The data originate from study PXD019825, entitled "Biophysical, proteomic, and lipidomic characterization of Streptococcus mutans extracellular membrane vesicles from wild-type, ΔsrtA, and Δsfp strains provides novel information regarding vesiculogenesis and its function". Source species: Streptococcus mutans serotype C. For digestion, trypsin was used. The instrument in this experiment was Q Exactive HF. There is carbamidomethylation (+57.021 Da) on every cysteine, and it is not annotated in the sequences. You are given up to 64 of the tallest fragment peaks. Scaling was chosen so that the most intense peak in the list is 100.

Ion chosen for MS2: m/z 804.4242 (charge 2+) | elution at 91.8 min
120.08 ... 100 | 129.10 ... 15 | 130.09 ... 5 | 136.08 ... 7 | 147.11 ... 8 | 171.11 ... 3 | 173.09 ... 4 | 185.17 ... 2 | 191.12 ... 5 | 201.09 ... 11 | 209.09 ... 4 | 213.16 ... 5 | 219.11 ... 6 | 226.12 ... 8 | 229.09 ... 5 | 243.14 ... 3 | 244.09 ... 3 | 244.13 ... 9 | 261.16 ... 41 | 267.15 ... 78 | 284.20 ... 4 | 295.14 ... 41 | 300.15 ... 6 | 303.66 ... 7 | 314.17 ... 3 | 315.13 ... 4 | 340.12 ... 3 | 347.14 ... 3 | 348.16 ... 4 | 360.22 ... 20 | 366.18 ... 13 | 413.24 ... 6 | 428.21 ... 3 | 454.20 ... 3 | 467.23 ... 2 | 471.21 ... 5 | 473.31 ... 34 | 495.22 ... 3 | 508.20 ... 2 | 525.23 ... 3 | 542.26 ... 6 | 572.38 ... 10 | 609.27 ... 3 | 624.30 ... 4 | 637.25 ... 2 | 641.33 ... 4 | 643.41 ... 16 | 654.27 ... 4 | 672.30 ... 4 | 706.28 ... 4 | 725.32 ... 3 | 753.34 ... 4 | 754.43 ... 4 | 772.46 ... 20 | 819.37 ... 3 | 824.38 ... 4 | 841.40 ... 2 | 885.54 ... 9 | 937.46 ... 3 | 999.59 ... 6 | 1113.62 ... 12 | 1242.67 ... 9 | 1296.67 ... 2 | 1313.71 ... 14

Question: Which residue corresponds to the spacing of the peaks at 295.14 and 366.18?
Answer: The spacing comes out at 71.04. That corresponds to alanine (A), residue mass 71.04.

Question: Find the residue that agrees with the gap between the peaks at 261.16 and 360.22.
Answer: The interval measures 99.06 and matches valine (V), residue mass 99.07.

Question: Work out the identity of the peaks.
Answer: y1 +K (147.11), y2 +N (261.16), y3 +V (360.22), y4 +L (473.31), y5 +V (572.38), y6 +A (643.41), y7 +E (772.46), y8 +L (885.54), y10 +NN (1113.62), y11 +E (1242.67), y12 +A (1313.71), b2 +FF (295.14), b3 +A (366.18), b4 +E (495.22), b5 +N (609.27), y1-H2O (129.10), y1-NH3 (130.09), y2-H2O (243.14), y2-NH3 (244.13), y12-NH3 (1296.67), b6-NH3 (706.28), b7-NH3 (819.37), a2 (267.15), a4 (467.23), int AV (171.11), int AE-CO (173.09), int VL-CO (185.17), int FA-CO (191.12), int AE (201.09), int VL (213.16), int FA (219.11), int NN (229.09), int EN (244.09), int AVL (284.20), int EAV (300.15), int LEA (314.17), int AEN (315.13), int FAE (348.16), int LEAV (413.24), int NLEA (428.21), Imm-F (120.08)

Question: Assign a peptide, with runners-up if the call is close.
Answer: FFAENNLEAVLVNK (prob. 0.99)

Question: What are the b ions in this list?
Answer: b2, b3, b4 and b5.

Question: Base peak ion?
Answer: It is Imm-F at m/z 120.08: the immonium ion of phenylalanine.

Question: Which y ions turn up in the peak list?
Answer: y1, y2, y3, y4, y5, y6, y7, y8, y10, y11 and y12.